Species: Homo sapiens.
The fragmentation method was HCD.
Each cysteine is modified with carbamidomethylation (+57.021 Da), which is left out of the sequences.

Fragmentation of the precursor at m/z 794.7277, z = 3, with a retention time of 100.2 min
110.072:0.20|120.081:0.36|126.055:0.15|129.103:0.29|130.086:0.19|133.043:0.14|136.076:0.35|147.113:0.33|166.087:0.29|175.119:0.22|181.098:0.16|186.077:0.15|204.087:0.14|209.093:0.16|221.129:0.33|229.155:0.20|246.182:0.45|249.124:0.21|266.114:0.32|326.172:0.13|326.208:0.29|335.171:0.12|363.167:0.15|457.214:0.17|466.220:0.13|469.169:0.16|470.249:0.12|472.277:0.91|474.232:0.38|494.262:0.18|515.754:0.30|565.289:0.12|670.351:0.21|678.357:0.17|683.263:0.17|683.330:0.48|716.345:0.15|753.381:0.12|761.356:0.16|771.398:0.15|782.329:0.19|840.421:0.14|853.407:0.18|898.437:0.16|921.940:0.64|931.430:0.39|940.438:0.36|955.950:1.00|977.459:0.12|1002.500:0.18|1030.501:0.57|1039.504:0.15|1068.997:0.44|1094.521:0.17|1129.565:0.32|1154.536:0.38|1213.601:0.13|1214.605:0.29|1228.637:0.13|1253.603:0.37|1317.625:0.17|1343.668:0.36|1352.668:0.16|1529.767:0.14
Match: SRTPEVTCVVVDVSHEDPEVK
Est. probability: 0.98
Mods: only the fixed ones
Chemical formula: C100H164N28O37S
Calculated mass: 2381.1533 Da
Matched intensity: 58%
Bonds covered: 14 of 20
Measured neutral mass: 2381.161 Da
Fragment ions:
110.072:0.20 (H immonium)|120.081:0.36 (?)|126.055:0.15 (?)|129.103:0.29 (y1-18)|130.086:0.19 (y1-17)|133.043:0.14 (C(cam) immonium)|136.076:0.35 (?)|147.113:0.33 (y1)|166.087:0.29 (?)|175.119:0.22 (?)|181.098:0.16 (?)|186.077:0.15 (?)|204.087:0.14 (?)|209.093:0.16 (?)|221.129:0.33 (?)|229.155:0.20 (y2-17)|246.182:0.45 (y2)|249.124:0.21 (?)|266.114:0.32 (?)|326.172:0.13 (internal-PEV)|326.208:0.29 (?)|335.171:0.12 (?)|363.167:0.15 (?)|457.214:0.17 (b8-18(2+))|466.220:0.13 (b8(2+))|469.169:0.16 (internal-SHED)|470.249:0.12 (?)|472.277:0.91 (y4)|474.232:0.38 (?)|494.262:0.18 (?)|515.754:0.30 (b9(2+))|565.289:0.12 (b10(2+))|670.351:0.21 (b6)|678.357:0.17 (?)|683.263:0.17 (?)|683.330:0.48 (?)|716.345:0.15 (y6)|753.381:0.12 (?)|761.356:0.16 (?)|771.398:0.15 (b7)|782.329:0.19 (?)|840.421:0.14 (?)|853.407:0.18 (y7)|898.437:0.16 (b16(2+))|921.940:0.64 (?)|931.430:0.39 (b8)|940.438:0.36 (y8)|955.950:1.00 (b17(2+))|977.459:0.12 (?)|1002.500:0.18 (a9)|1030.501:0.57 (b9)|1039.504:0.15 (y9)|1068.997:0.44 (b19(2+))|1094.521:0.17 (?)|1129.565:0.32 (b10)|1154.536:0.38 (y10)|1213.601:0.13 (?)|1214.605:0.29 (?)|1228.637:0.13 (b11)|1253.603:0.37 (y11)|1317.625:0.17 (?)|1343.668:0.36 (b12)|1352.668:0.16 (y12)|1529.767:0.14 (b14)